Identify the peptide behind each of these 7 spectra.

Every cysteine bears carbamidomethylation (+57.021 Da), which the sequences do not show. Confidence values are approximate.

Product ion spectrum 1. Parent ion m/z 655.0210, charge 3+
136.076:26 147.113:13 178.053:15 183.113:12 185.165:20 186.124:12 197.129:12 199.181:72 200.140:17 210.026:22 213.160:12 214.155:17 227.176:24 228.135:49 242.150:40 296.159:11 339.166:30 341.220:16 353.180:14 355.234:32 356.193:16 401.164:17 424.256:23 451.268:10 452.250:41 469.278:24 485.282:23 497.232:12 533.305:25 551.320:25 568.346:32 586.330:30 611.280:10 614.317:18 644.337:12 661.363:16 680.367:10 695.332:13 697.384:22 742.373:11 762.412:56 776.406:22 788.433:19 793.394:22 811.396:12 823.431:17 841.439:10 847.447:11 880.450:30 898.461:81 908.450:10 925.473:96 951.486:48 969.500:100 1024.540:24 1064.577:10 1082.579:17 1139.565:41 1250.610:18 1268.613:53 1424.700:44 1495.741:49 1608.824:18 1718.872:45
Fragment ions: 147.113 y(1), 200.140 y(2)-18, 214.155 a(2), 242.150 b(2), 485.282 b(4), 586.330 b(5), 680.367 y(13)-18^2, 776.406 y(6), 847.447 y(7)
What it could be:
#1 LQRSTVGGVFAAWRSEAK [90%]
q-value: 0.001
Protein: Sfi1 spindle body domain-containing protein (CHLRE_09g404500v5, A0A2K3DCL1)
Location: 1482-1499
Observed mass: 1962.041 Da

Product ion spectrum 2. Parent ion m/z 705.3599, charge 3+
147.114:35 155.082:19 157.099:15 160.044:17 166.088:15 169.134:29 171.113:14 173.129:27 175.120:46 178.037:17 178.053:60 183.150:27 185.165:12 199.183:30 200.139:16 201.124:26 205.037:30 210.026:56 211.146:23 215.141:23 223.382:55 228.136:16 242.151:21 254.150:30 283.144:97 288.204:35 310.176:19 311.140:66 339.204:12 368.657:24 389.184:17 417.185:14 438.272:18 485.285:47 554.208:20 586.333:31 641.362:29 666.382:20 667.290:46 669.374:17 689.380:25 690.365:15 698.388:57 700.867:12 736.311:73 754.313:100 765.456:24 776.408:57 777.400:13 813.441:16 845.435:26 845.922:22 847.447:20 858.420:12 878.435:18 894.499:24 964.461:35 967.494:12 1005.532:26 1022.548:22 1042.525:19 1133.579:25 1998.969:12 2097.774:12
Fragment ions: 147.114 y(1), 310.176 y(2), 339.204 internal-PLQ, 368.657 b(6)-18^2, 417.185 b(7)-18^2, 438.272 y(3), 554.208 b(4), 666.382 y(5), 667.290 b(5), 736.311 b(6)-18, 754.313 b(6), 765.456 y(6), 894.499 y(7), 964.461 b(8), 1005.532 y(8)-17, 1022.548 y(8), 1133.579 y(9)-17
What it could be:
#1 [Acetyl]-MEHNLSPLQQEVLDKYK [99%]
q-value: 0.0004
Protein: DASH complex subunit DAD3 (DAD3, P69850)
Location: 1-17
Observed mass: 2113.058 Da

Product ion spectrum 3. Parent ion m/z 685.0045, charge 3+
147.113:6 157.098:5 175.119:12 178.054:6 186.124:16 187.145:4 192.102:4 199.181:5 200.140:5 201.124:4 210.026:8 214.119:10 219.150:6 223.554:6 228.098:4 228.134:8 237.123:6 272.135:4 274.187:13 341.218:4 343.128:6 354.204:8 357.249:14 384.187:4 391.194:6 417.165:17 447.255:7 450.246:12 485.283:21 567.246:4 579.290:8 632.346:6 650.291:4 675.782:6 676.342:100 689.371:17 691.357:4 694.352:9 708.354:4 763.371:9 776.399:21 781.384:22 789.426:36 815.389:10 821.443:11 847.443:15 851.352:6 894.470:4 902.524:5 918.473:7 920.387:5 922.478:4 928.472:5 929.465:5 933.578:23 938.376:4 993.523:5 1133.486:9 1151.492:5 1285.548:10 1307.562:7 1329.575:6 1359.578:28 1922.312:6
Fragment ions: 175.119 y(1), 186.124 a(2), 214.119 b(2), 450.246 y(4), 567.246 b(11)-18^2, 579.290 y(5), 676.342 y(6), 789.426 y(7), 1133.486 b(11)-18, 1151.492 b(11)
What it could be:
#1 NVSKFDGSDNSILPEGAFR [90%]
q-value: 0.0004
Protein: Ribosome quality control complex subunit 2 (RQC2, Q12532)
Location: 664-682
Observed mass: 2051.992 Da

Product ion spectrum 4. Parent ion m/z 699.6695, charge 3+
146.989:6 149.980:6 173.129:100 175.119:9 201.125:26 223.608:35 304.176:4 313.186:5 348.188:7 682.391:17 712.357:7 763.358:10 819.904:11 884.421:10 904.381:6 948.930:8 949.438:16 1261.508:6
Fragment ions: 173.129 a(2), 201.125 b(2), 348.188 y(3), 712.357 y(13)^2, 763.358 y(7), 819.904 y(15)^2, 884.421 y(16)^2
What it could be:
#1 TVEESQSSKTEKDSNVNSK [90%]
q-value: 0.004
Protein: Nonsense-mediated mRNA decay protein 2 (NMD2, P38798)
Location: 356-374
Observed mass: 2095.987 Da

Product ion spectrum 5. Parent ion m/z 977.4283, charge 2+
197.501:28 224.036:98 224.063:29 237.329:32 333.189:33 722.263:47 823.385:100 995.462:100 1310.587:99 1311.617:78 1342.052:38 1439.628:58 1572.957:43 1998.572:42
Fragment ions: 333.189 y(3), 823.385 y(8), 995.462 y(10), 1310.587 y(13), 1439.628 y(14)
What it could be:
#1 ANNSQESNNATSSTSQGTR [90%]
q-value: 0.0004
Protein: Transcriptional regulatory protein UME6 (UME6, P39001)
Location: 748-766
Observed mass: 1952.842 Da

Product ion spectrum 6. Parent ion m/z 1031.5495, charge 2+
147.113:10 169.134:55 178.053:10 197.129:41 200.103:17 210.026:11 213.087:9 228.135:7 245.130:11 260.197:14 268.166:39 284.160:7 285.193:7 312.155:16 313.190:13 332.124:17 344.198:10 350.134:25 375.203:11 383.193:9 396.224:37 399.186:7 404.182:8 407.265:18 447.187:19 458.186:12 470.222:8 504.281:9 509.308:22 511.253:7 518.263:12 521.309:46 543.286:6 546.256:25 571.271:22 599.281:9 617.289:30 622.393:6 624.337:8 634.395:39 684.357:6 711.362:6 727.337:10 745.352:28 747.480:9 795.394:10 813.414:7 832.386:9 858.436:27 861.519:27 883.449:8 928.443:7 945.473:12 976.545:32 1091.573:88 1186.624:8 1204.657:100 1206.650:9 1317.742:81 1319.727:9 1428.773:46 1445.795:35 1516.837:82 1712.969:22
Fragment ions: 147.113 y(1), 169.134 internal-PV-28, 197.129 internal-PV, 200.103 internal-AQ, 213.087 internal-DP, 228.135 internal-NI, 260.197 y(2), 268.166 internal-PVA, 312.155 internal-DPV, 313.190 internal-AQL, 332.124 b(3)-18, 350.134 b(3), 375.203 internal-LNF, 383.193 internal-DPVA, 396.224 internal-PVAQ, 399.186 internal-SDPV, 407.265 y(3), 447.187 b(4), 458.186 internal-IDDN, 504.281 y(4)-17, 509.308 internal-PVAQL, 518.263 a(5), 521.309 y(4), 546.256 b(5), 599.281 b(6)-18, 617.289 b(6), 622.393 internal-PVAQLI, 634.395 y(5), 727.337 b(7)-18, 745.352 b(7), 747.480 y(6), 858.436 b(8), 861.519 y(7), 976.545 y(8), 1091.573 y(9), 1204.657 y(10), 1317.742 y(11), 1428.773 y(12)-17, 1445.795 y(12), 1516.837 y(13), 1712.969 y(15)
What it could be:
#1 FSDPVAQLIDDNILNFLK [99%]
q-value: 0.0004
Protein: Protein BCH1 (BCH1, Q05029)
Location: 698-715
Observed mass: 2061.084 Da

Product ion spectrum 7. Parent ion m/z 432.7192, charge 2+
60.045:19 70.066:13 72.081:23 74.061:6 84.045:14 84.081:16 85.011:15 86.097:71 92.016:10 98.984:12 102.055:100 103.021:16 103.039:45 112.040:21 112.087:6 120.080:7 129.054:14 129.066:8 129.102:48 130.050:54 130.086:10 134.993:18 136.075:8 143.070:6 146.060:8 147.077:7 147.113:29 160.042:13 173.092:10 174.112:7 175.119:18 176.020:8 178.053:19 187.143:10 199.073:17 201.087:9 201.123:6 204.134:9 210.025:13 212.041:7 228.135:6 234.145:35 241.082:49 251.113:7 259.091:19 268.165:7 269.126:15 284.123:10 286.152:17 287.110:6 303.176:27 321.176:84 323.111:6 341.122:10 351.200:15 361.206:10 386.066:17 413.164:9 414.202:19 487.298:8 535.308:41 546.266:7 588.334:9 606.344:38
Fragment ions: 60.045 immonium S, 74.061 immonium T, 84.045 immonium E-18, 84.081 immonium K-17, 86.097 immonium L/I, 102.055 a(1), 129.102 y(1)-18, 130.050 b(1), 130.086 y(1)-17, 147.113 y(1), 173.092 internal-AT, 201.087 internal-EA, 201.123 internal-LS, 234.145 y(2), 241.082 b(2)-18, 259.091 b(2), 321.176 y(3), 413.164 b(4)-18, 535.308 y(5), 588.334 y(6)-18, 606.344 y(6)
What it could be:
#1 [Acetyl]-SEATLSSK [99%]
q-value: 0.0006
Protein: Ornithine aminotransferase (CAR2, P07991)
Location: 2-9
Observed mass: 863.424 Da

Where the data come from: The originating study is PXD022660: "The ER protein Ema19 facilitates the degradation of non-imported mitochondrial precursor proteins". Organisms in this study: Chlamydomonas reinhardtii and Saccharomyces cerevisiae. The study asks how the ER membrane protein Ema19 affects the fate of mitochondrial precursor proteins that fail to be imported in yeast. Proteins were subjected to digestion with trypsin. Recorded on Q Exactive HF. Fragment peaks have been charge-reduced to 1+ wherever their charge could be determined.